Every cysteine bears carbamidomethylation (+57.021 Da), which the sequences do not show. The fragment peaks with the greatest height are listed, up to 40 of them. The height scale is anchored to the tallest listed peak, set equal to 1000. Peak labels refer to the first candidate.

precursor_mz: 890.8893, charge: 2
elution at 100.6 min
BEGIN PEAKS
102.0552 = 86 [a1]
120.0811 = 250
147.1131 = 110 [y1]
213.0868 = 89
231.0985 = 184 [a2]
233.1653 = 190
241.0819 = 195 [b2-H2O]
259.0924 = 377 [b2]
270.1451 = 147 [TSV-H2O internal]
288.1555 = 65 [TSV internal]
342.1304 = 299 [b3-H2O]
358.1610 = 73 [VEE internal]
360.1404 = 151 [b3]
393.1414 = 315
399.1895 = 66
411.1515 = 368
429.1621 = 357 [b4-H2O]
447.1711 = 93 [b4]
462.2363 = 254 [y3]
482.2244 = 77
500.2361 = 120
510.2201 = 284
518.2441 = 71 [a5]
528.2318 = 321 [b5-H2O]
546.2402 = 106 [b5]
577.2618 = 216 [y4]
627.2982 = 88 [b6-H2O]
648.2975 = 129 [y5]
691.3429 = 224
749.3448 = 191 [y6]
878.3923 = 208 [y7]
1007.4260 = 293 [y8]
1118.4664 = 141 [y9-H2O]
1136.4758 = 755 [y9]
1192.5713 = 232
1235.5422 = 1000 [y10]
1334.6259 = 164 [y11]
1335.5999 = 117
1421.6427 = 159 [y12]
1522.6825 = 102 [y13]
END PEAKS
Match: EETSVVEEETADWEK, probability 0.99
Modified residues: none; Elemental formula: C75H113N17O33; Theoretical neutral mass: 1779.7687 Da; Precursor mass error: -2.6 ppm; Taxon: Gallus gallus; Residues the ladder does not order: W13-E14

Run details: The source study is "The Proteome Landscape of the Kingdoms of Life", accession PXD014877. Sample details: organism: Gallus gallus; fraction: high-pH fraction 7. The enzyme used for digestion was trypsin. Run on Q Exactive, fragmented with HCD.